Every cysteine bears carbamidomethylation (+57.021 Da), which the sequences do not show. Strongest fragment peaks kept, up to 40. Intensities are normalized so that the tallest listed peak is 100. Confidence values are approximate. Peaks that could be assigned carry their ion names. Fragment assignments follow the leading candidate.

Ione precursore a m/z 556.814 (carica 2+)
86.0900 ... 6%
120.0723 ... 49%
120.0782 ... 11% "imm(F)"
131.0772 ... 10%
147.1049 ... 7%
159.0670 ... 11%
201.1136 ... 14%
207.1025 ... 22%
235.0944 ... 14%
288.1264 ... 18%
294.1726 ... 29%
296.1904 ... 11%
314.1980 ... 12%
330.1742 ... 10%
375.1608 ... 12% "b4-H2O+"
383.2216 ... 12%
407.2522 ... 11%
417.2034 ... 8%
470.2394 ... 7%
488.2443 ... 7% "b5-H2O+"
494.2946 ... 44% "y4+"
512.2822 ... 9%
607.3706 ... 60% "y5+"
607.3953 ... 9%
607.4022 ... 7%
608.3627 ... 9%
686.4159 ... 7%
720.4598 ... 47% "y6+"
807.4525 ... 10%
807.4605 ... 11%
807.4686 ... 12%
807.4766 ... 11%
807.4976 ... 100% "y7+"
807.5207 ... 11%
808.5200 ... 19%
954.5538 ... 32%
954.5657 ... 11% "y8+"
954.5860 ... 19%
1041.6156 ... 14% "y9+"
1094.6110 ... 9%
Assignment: ASFSILSIFK
Confidence: 99%
Molecular formula: C54H85N11O14
Theoretical neutral mass: 1111.6277 Da
Share of listed intensity explained: 42%
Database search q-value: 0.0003
From protein: L-serine dehydratase (sdaA, P56072)
Stretches of unproven order: S7-K10

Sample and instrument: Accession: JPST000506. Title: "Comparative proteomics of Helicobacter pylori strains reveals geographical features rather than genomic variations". Experimental condition: organism: Helicobacter pylori. Peptides were produced with trypsin as the protease.